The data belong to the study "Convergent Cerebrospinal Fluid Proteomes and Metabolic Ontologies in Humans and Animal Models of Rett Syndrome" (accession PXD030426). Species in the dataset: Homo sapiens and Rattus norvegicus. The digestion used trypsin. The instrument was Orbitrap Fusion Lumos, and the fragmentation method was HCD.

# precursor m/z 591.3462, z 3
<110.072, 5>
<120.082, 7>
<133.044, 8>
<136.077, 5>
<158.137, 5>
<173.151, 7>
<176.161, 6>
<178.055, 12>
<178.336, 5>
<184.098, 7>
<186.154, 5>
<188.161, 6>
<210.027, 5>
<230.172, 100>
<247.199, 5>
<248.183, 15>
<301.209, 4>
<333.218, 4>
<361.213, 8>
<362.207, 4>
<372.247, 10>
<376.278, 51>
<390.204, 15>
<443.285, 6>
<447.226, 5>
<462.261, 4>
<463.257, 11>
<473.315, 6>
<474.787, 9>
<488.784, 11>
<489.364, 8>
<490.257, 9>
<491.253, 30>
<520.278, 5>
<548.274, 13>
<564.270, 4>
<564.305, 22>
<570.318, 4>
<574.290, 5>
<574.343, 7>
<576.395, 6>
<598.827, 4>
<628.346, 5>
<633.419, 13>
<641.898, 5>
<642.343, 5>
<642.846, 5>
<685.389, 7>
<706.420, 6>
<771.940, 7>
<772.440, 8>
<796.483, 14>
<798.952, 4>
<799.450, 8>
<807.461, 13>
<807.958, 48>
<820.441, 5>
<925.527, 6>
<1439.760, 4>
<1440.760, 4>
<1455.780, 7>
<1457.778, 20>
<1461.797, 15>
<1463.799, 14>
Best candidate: [TMT6plex]-MEK[TMT6plex]EYGSLK[TMT6plex] (high)
Elemental formula: C71[13C]12H137N14[15N]3O22S
Theoretical neutral mass: 1771.0158 Da
Precursor mass error: +0.5 ppm
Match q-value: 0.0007
Observed mass: 1771.017 Da
Fragment assignments:
- y1, 376.278
- y2, 489.364
- y3, 576.395
- y4, 633.419
- y5, 796.483
- y6, 925.527
- y7²⁺, 641.898
- y8²⁺, 706.420
- b1, 361.213
- b2, 490.257
- b4²⁺, 488.784
- b5²⁺, 570.318
- b6²⁺, 598.827
- b7²⁺, 642.343
- a1, 333.218
- a2, 462.261
- Y immonium, 136.077
- intact tag, 230.172
- b7²⁺ M+1, 642.846